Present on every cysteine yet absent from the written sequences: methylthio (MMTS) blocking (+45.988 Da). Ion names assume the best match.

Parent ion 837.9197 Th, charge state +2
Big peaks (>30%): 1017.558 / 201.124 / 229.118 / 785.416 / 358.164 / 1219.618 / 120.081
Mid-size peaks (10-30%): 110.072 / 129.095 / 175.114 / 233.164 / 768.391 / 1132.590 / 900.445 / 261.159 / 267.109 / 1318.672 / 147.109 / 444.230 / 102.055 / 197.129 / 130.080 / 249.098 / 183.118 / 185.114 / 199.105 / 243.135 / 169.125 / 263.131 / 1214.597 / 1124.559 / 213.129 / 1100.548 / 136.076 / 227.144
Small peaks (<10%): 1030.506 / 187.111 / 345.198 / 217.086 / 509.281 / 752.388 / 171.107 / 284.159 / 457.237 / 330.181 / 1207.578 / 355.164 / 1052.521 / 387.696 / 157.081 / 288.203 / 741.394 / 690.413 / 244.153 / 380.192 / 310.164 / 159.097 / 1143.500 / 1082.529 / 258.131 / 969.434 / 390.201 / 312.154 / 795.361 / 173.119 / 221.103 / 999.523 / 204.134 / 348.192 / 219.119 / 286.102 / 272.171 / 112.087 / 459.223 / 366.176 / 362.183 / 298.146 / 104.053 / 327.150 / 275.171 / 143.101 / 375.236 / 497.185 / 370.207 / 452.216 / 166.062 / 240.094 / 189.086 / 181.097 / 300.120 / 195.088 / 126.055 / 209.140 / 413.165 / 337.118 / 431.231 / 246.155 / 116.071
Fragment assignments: Imm-E 102.055, Imm-R-NH3 112.087, Imm-F 120.081, a2 233.164, b2 261.159, y2 272.171, b3 390.201, y7-NH3 768.391, y7 785.416, y8 900.445, y10 1100.548, y11 1214.597
Possible sequences: {"FLEANSIDPSELSPR": "99%"}
PTMs: none; Chemical formula: C73H115N19O26; Theoretical neutral mass: 1673.8261 Da; Precursor error: -0.7 ppm; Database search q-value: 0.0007; Residues whose order the peaks leave open: F1-L2, S6-I7, P9-S13, P14-R15

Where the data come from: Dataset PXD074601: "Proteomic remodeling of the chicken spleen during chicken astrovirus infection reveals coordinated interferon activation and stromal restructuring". The analysed material came from Gallus gallus. Proteolysis was carried out with trypsin. Note that the instrument was Q Exactive.